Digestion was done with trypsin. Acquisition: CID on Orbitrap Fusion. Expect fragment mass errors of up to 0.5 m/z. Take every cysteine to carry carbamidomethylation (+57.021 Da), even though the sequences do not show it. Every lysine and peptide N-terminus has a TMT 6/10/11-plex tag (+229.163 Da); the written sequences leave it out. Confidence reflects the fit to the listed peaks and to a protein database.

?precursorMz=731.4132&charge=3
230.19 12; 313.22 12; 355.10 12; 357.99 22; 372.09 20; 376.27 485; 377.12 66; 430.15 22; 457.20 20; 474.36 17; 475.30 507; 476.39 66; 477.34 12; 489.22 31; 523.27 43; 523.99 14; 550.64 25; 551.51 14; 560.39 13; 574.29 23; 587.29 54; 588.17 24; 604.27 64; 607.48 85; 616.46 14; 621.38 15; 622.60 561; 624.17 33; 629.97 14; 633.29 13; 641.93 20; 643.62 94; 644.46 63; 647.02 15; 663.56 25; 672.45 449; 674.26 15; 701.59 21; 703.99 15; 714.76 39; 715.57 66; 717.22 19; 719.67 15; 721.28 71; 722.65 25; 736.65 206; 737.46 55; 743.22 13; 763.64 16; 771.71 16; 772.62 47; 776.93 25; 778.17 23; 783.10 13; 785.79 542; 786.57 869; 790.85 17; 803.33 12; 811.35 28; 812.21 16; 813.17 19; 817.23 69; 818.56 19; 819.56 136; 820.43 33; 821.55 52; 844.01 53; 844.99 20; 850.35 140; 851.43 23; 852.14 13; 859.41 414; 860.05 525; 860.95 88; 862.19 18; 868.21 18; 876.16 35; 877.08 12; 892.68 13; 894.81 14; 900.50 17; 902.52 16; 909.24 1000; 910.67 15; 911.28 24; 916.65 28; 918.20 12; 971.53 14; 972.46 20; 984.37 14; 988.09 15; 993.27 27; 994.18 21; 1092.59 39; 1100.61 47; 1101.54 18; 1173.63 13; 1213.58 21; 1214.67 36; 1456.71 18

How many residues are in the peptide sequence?
Its length is 15 residues.

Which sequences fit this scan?
* SLEGLNQELEEVFVK (confident)

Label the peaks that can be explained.
y1 = 376.27; y2 = 475.30; y3 = 622.60; y4 = 721.28; y5 = 850.35; y7 = 1092.59; b2 = 430.15; b8 = 1100.61; b9 = 1213.58; b9(2+) = 607.48; b11(2+) = 736.65; b12(2+) = 785.79; b13(2+) = 859.41; b14(2+) = 909.24; y2-18 = 457.20; y3-18 = 604.27; b12-18(2+) = 776.93; y1+i = 377.12; y2+i = 476.39; y5+i = 851.43; b8+i = 1101.54

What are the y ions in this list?
y1, y2, y3, y4, y5 and y7.